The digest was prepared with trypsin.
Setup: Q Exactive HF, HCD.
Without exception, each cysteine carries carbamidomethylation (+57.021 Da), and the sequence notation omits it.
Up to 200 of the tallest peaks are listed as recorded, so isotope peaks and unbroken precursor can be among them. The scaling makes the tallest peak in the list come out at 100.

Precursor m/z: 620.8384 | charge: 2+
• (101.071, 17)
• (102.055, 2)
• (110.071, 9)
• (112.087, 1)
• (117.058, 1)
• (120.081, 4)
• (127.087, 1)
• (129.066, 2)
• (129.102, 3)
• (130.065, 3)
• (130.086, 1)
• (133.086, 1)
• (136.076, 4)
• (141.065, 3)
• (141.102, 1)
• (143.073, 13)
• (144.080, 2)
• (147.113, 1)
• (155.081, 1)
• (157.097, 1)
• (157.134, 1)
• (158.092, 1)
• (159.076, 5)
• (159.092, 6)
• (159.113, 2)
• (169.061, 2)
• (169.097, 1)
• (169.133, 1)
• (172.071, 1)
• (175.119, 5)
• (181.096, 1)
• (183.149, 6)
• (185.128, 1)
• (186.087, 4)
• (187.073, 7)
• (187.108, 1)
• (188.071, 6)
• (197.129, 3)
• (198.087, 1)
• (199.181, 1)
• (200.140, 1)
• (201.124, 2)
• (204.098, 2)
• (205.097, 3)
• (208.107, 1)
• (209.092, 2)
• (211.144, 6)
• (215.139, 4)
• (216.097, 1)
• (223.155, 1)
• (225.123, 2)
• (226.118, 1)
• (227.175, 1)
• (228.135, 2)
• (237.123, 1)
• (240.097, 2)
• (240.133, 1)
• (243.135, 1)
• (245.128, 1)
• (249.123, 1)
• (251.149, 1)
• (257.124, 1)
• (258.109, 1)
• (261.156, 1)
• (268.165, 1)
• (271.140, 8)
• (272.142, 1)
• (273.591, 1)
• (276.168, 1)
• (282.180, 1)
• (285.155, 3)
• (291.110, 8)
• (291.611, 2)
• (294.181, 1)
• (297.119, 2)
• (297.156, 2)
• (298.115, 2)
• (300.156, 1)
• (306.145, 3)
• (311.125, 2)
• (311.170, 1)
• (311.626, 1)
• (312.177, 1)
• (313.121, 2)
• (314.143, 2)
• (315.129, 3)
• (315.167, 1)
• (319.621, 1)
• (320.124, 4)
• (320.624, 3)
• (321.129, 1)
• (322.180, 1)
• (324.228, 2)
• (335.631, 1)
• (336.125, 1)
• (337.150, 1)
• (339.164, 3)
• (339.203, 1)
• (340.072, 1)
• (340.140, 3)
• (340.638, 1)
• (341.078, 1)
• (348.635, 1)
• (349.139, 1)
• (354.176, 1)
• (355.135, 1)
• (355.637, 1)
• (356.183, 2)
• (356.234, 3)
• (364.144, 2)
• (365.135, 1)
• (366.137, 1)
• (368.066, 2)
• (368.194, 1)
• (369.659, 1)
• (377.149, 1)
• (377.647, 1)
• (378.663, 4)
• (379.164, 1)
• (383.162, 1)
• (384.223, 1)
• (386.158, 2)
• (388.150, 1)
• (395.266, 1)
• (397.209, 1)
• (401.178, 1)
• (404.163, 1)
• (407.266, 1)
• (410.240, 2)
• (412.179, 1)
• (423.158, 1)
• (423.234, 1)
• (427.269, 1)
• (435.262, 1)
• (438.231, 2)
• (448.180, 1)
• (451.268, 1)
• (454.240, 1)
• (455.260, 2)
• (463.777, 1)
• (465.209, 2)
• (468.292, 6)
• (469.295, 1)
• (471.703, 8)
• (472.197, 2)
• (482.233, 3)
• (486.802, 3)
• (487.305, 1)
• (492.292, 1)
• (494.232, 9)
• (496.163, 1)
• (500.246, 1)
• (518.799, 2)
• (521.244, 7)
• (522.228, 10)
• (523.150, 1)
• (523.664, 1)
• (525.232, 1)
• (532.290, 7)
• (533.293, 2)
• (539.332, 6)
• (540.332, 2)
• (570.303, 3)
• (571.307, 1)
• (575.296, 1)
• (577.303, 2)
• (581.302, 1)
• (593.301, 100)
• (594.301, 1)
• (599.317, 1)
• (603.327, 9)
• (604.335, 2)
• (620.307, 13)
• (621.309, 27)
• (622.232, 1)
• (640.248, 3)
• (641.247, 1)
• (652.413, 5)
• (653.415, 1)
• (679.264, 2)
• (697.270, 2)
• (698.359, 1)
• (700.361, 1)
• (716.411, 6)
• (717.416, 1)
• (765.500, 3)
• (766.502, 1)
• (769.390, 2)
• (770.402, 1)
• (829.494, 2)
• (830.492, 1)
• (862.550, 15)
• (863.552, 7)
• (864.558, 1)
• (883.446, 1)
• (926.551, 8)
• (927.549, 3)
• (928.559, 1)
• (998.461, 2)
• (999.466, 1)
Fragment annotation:
175.119	y1 +R
532.290	y4 +PLM(ox)
603.327	y5 +A
716.411	y6 +L
829.494	y7 +L
926.551	y8 +P
463.777	y8(2+)
187.073	b2 +GE
315.129	b3 +Q
412.179	b4 +P
158.092	y1-NH3
468.292	y4-CH4SO
539.332	y5-CH4SO
652.413	y6-CH4SO
765.500	y7-CH4SO
862.550	y8-CH4SO
455.260	y8-NH3(2+)
169.061	b2-H2O
297.119	b3-H2O
159.076	a2
101.071	Imm-Q
102.055	Imm-E
112.087	Imm-R-NH3
469.295	y4-CH4SO isotope
533.293	y4 isotope
540.332	y5-CH4SO isotope
604.335	y5 isotope
653.415	y6-CH4SO isotope
717.416	y6 isotope
766.502	y7-CH4SO isotope
830.492	y7 isotope
863.552	y8-CH4SO isotope
864.558	y8-CH4SO 2nd isotope
927.549	y8 isotope
928.559	y8 2nd isotope
Plausible peptides: {"GEQPLLAPLM(ox)R": "90%"}
Precursor error: -1.8 ppm
Bond coverage: 7 of 10
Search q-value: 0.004
Observed mass: 1239.662 Da
Order not fixed by the main ion series: G1-E2, P8-M10